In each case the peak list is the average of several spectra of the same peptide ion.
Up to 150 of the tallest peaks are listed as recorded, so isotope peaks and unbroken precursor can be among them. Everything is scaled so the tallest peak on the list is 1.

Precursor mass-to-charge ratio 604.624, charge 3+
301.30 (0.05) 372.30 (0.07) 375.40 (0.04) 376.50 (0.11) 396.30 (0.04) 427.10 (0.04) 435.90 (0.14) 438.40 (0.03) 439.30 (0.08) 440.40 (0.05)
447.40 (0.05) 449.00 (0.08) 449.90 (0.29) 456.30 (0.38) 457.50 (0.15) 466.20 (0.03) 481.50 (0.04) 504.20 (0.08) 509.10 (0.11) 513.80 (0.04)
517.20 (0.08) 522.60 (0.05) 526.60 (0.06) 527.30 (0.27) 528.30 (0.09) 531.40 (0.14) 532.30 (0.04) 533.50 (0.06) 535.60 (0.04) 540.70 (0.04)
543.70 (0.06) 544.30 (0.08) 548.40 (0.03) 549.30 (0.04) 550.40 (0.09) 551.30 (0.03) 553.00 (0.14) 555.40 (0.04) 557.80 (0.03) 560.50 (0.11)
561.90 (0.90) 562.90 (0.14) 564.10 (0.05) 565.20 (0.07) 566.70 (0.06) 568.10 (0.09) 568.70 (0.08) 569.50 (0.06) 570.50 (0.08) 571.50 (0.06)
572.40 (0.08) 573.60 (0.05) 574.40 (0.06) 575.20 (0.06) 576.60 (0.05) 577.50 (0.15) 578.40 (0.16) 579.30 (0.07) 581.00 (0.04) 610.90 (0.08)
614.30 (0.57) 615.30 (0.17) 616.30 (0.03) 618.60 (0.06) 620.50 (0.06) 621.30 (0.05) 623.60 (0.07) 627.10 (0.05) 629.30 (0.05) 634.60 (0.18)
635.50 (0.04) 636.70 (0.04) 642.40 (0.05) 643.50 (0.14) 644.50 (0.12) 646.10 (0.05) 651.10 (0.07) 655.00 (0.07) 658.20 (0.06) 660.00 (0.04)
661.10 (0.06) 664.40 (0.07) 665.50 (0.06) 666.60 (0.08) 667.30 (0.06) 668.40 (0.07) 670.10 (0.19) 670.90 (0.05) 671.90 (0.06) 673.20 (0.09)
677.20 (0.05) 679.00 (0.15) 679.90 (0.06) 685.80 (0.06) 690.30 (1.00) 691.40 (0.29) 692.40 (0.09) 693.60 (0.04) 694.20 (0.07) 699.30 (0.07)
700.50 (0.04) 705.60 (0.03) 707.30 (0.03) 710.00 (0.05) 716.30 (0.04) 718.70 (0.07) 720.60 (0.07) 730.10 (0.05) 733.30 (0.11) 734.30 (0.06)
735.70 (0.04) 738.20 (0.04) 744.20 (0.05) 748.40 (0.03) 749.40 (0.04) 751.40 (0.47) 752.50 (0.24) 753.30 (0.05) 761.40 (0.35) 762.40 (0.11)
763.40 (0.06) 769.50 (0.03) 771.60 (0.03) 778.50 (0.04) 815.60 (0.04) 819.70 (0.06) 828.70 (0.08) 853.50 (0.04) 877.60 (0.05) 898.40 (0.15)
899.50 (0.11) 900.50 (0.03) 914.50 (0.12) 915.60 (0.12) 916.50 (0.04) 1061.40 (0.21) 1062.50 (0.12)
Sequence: RFAEADAHYHSAPPSR - 99%
PTMs: none
Elemental formula: C79H114N26O24
Monoisotopic mass: 1810.8499 Da
Intensity explained: 46%
From protein: Sodium/proline symporter (putP, P07117)
Protein's organism: Escherichia coli
Residues the ladder does not order: F2-A5, P13-R16
Matched peaks: 456.30 (y4), 527.30 (y5), 614.30 (y6), 751.40 (y7), 914.50 (y8), 561.90 (y10++), 828.70 (y15++), 575.20 (b5), 690.30 (b6), 761.40 (b7), 898.40 (b8), 449.90 (b8++), 1061.40 (b9), 531.40 (b9++), 643.50 (b11++), 679.00 (b12++), 528.30 (y5 13C), 615.30 (y6 13C), 691.40 (b6 13C), 752.50 (y7 13C), 762.40 (b7 13C), 1062.50 (b9 13C)

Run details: The biological source of the sample is Escherichia coli. Fragmentation = CID. Expect fragment mass errors of up to 0.5 m/z.